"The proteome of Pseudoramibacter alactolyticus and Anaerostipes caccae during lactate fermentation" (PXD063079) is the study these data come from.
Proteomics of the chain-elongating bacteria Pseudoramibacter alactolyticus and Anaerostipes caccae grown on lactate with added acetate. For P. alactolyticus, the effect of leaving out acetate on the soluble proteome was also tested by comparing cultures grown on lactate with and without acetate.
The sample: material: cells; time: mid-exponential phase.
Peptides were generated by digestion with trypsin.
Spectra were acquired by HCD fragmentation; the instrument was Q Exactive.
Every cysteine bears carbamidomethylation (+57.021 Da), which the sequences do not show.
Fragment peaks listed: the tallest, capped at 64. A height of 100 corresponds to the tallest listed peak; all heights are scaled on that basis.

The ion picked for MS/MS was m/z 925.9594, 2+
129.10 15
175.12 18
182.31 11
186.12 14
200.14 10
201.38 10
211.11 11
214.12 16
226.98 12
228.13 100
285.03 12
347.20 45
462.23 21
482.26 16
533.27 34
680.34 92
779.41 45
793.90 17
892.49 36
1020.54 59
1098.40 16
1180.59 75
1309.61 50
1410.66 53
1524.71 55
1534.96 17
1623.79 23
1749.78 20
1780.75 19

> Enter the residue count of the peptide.
16 amino acid residues.

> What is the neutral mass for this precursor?
Applying (m/z − 1.00728) × 2 yields 1849.904 Da.

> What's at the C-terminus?
R (arginine).

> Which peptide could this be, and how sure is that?
INVNTECQLVFADATR (confident, 99%)

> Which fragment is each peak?
228.13 [b(2)], 680.34 [y(6)], 1180.59 [y(10)], 1020.54 [y(9)], 1524.71 [y(13)], 1410.66 [y(12)], 1309.61 [y(11)], 779.41 [y(7)], 347.20 [y(3)], 892.49 [y(8)], 533.27 [y(5)], 1623.79 [y(14)], 462.23 [y(4)], 175.12 [y(1)], 214.12 [NV internal], 186.12 [NV-CO internal], 211.11 [b(2)-NH3], 200.14 [a(2)]

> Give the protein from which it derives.
Fructose-1,6-bisphosphate aldolase, class II (fba, E6MI11, Pseudoramibacter alactolyticus), residues 233 to 248.